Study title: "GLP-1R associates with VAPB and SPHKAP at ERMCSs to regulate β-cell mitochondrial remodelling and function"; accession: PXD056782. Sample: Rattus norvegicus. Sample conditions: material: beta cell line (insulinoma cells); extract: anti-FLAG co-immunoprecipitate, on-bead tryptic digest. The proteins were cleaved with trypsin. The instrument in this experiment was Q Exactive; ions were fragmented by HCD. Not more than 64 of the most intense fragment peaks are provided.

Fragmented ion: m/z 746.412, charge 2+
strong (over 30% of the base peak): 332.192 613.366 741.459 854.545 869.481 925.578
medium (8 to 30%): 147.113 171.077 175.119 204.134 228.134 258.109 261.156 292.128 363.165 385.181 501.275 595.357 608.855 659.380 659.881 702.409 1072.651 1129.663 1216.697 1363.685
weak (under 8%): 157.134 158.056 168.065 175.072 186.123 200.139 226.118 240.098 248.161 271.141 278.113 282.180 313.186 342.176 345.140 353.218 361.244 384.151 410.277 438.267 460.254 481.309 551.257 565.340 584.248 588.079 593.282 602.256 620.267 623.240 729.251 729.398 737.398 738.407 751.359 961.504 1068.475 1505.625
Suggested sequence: SSTSGFAIKPAIAGGK - 99%
Explained intensity: 59%
Bonds covered: 12 of 15
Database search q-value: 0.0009
From protein: Zinc finger CCCH-type antiviral protein 1 (Zc3hav1, Q8K3Y6)
Position in protein: 482-497
Taxon: Rattus norvegicus
Order not fixed by the main ion series: P10-I12
Peaks accounted for: y1 147.113, y2 204.134, y3 261.156, y4 332.192, y7 613.366, y8 741.459, y9 854.545, y10 925.578, y11 1072.651, y12 1129.663, y12^2 565.340, y13 1216.697, y13^2 608.855, y14^2 659.380, b2 175.072, b8 751.359, y2-18 186.123, b3-18 258.109, b4-18 345.140, b7-18 620.267, precursor-18^2 737.398, int(PAI) 282.180, int(SGF) 292.128, int(AIAG) 313.186, int(PAIA) 353.218, int(SGFA) 363.165, int(AIKP) 410.277